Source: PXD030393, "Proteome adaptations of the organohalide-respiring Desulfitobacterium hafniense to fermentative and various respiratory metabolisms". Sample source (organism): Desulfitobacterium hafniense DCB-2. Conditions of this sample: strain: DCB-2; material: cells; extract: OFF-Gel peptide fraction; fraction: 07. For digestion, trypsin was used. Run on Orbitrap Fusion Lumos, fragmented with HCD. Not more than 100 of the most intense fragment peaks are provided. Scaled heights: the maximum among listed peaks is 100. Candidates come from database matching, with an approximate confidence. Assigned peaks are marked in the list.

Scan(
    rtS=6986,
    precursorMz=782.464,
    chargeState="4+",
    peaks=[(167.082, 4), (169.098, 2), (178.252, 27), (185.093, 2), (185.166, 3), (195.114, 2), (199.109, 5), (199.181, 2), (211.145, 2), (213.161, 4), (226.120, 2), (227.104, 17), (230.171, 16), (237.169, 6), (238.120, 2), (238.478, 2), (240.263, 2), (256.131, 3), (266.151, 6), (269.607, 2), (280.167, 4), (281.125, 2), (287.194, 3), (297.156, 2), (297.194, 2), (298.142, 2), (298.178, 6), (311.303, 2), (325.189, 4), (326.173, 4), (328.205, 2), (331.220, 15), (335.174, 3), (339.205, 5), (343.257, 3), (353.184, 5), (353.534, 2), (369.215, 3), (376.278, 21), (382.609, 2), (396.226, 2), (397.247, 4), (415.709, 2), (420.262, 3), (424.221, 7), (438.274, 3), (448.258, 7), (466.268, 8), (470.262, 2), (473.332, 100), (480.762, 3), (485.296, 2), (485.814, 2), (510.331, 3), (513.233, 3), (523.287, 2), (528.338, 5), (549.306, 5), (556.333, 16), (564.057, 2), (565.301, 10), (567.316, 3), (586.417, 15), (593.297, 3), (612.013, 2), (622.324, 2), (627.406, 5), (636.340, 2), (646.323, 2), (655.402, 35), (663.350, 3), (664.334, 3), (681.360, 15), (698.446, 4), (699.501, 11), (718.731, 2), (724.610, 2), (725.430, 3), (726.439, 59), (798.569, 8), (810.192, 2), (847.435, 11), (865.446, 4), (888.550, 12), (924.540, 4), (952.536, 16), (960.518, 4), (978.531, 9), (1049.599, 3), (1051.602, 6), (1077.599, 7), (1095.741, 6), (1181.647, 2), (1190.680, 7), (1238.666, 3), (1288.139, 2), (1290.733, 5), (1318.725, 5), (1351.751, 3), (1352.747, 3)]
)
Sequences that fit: unidentified